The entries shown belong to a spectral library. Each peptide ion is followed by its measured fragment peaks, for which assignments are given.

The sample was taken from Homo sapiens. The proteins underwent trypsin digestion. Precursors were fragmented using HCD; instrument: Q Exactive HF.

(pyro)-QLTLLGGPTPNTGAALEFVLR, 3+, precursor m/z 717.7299
120.081 7 imm(F)
171.113 20 internal-LG
175.119 10 y1
187.144 12
199.108 9 internal-PT
212.102 38 internal-PN
230.115 7 internal-TGA
243.133 7 internal-LE
288.202 8 y2
295.141 21 internal-TPN-H2O
302.262 64
302.306 70
308.160 10 b3-H2O
313.152 34 internal-TPN
326.171 62 b3
393.248 28
411.261 65 a4
421.246 50 b4-H2O
439.255 100 b4
534.341 40 y4
552.340 19 b5
609.359 8 b6
635.352 23 y12-H2O²⁺
635.846 36 y12-NH3²⁺
636.340 9
644.354 62 y12²⁺
663.380 50 y5
734.399 7 y14-H2O²⁺
743.396 8 y14²⁺
776.467 46 y6
791.422 19 y16-H2O²⁺
800.424 8 y16²⁺
847.498 52 y7
918.530 22 y8
975.554 69 y9
1076.608 38 y10
1190.641 20 y11
1269.681 18 y12-H2O
1270.675 21 y12-NH3
1287.706 94 y12
How sure: 99%

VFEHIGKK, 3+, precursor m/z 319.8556
120.081 100 imm(F)
129.103 72 y1-H2O
130.086 38 y1-NH3
147.113 43 y1
186.124 21 internal-GK
207.770 62
219.150 9 a2
223.155 13 internal-HI-CO
232.141 11
245.960 7
249.099 19 internal-EH-H2O
249.123 49 internal-FE-CO
250.129 7
251.152 26 internal-HI
256.153 13
263.945 7
267.108 23 internal-EH
277.119 7 internal-FE
278.700 11
282.684 8
291.690 28 y5²⁺
302.295 41
305.472 6
314.220 7 y3-H2O
332.231 44 y3
345.224 10
347.209 22 y6-H2O²⁺
356.212 11 y6²⁺
375.222 7
414.178 48 internal-FEH
427.299 8
429.746 48 y7²⁺
436.274 6
445.314 38 y4
538.237 14
564.362 7
582.374 44 y5
711.416 24 y6
712.379 10
730.388 8
How sure: 99%